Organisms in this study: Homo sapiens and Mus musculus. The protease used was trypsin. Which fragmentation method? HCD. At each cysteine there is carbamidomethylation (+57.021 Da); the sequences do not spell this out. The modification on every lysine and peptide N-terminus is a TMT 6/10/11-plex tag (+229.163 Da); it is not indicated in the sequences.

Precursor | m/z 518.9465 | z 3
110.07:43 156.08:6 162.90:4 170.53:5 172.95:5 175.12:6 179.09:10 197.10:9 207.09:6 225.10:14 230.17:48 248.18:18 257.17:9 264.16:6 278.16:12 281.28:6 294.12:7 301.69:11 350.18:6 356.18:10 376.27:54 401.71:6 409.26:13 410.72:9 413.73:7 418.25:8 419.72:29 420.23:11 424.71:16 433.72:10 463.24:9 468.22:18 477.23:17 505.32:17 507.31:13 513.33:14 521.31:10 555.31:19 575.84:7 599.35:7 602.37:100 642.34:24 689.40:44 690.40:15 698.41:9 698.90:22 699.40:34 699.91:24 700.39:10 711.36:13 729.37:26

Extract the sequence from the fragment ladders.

Precursor record: m/z 518.9465 | charge 3+ | neutral mass 1553.818 Da.

From the C-terminus, the y series, with water plus one proton (19.018) as its origin:
y1 376.27: +357.25 = K(+229.16)
y2 505.32: +129.05 = E
y3 602.37: +97.05 = P
y4 689.40: +87.03 = S
Whole peptide (MH+) minus the last y ion: 865.42 = an open gap

The b series goes from the N-terminus, and its starting value is a proton (1.007):
b2 418.25: +417.24 = maybe G + M, or S + T, after taking off the terminal +229.16; order not shown
b3 555.31: +137.06 = H
b4 642.34: +87.03 = S
b5 729.37: +87.03 = S

From b 729.37, y 689.40 and the neutral mass: 137.06 = H

Combined: [417.24 Da]HSSHSPEK. These steps give only the mass of each gap.

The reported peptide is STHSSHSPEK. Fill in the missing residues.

(tmt)-ST accounts for the 417.24 gap (calc. 417.243).
The peptide's calculated mass is 1553.820 Da.

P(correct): 99%
Explained peaks: imm(H) 110.07, HS-CO internal 197.10, HS-H2O internal 207.09, HS internal 225.10, tag ion 230.17, b3^2+ 278.16, y3^2+ 301.69, b5-H2O^2+ 356.18, y1 376.27, y5^2+ 413.73, b2 418.25, b6-H2O^2+ 424.71, b6^2+ 433.72, b7-H2O^2+ 468.22, b7^2+ 477.23, y2 505.32, b3 555.31, y3 602.37, b4 642.34, y4 689.40, b5-H2O 711.36, b5 729.37